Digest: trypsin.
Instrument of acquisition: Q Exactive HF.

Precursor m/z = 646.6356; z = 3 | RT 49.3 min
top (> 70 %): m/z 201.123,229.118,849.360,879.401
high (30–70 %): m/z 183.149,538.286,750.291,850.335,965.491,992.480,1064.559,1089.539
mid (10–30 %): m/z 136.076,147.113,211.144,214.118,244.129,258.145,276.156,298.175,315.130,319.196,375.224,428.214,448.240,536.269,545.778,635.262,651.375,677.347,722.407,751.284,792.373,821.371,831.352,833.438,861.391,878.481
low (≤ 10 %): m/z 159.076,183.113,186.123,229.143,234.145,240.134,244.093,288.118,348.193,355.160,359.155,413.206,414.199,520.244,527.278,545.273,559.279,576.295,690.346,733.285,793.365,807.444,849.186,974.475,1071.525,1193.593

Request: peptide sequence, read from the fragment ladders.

Charge 3+ and m/z 646.6356 put the neutral mass of the precursor at 1936.885 Da.

Reading the y ions from the C-terminus, with water plus a proton (19.018) as the start:
y1 147.113: +128.095 = K
y3 319.196: +172.083 = a gap that may be A + T (this step gives no order)
y4 448.240: +129.044 = E
y5 576.295: +128.055 = Q
y6 677.347: +101.052 = T
y7 792.373: +115.026 = D
y8 879.401: +87.028 = S
y9 992.480: +113.079 = L/I
y10 1089.539: +97.059 = P
What is left from the last y ion to MH+: 848.35 = residues not identified by this step

b ions read from the N-terminal end; the starting point is a proton (1.007):
b2 244.129: +243.122 = a gap that may be D + K, or R + S (this step gives no order)
b4 520.244: +276.115 = a gap that may be E + F (this step gives no order)
b5 635.262: +115.018 = D
b6 750.291: +115.029 = D
b7 849.360: +99.069 = V

These steps get as far as [gap 243.122][gap 276.115]DDVPLSDTQE[gap 172.083]K, leaving the gaps open. Any L could be I.

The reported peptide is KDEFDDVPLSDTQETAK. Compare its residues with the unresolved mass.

Gap 243.122 -> KD (243.122)
Gap 276.115 -> EF (276.111)
Gap 172.083 -> TA (172.085)
Calculated mass 1936.890 Da; observed 1936.885 Da.

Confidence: high
Peak assignments: y1 (147.11), internal PL-CO (183.15), y2-NH3 (201.12), internal PL (211.14), b2 (244.13), internal PLS (298.18), y3 (319.20), b3-H2O (355.16), internal TQE (359.16), y4 (448.24), b4 (520.24), y10-H2O²⁺ (536.27), y10²⁺ (545.27), y5-NH3 (559.28), y5 (576.30), b5 (635.26), y6 (677.35), b6 (750.29), y7 (792.37), a7 (821.37), b7-H2O (831.35), b7 (849.36), y8-H2O (861.39), y8 (879.40), y9-H2O (974.48), y9 (992.48), y10-H2O (1071.53), y10 (1089.54)
Probable co-eluting peptide: VEVDQAIYVEK, 2+, precursor 646.84. Ions: b2 (229.12), y2 (276.16), y3 (375.22), y4 (538.29), y6 (722.41), y8 (965.49), y9 (1064.56)